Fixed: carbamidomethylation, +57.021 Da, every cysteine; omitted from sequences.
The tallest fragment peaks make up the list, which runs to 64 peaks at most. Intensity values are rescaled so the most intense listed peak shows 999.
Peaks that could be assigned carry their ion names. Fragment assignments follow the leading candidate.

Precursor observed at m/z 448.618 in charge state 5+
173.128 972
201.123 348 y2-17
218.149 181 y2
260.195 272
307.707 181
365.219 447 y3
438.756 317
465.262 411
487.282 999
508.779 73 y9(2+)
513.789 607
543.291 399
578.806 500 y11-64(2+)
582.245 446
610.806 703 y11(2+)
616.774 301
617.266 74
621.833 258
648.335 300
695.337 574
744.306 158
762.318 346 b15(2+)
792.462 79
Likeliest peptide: GTEFHAGYGVGM[Oxidation]GKDHTLFAK
Reliability: high, 90%
Molecular formula: C100H147N27O30S | Calculated mass: 2238.0528 Da | Share of listed intensity explained: 29% | Bonds covered: 5 of 20 | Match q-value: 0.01 | Protein match: Large ribosomal subunit protein bL27 (rpmA, Q88Q09) | Location: 42-62 | Protein's organism: Pseudomonas putida

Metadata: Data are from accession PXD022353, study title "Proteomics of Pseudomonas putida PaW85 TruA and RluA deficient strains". The sample was taken from Pseudomonas putida KT2440. Sample details: strain: PaW85 (KT2440 isogenic); material: whole cells; genotype: rluA deletion; medium: M9 glucose + casamino acids; time: mid-log phase. Digest: trypsin. The mass spectrometer was LTQ Orbitrap XL.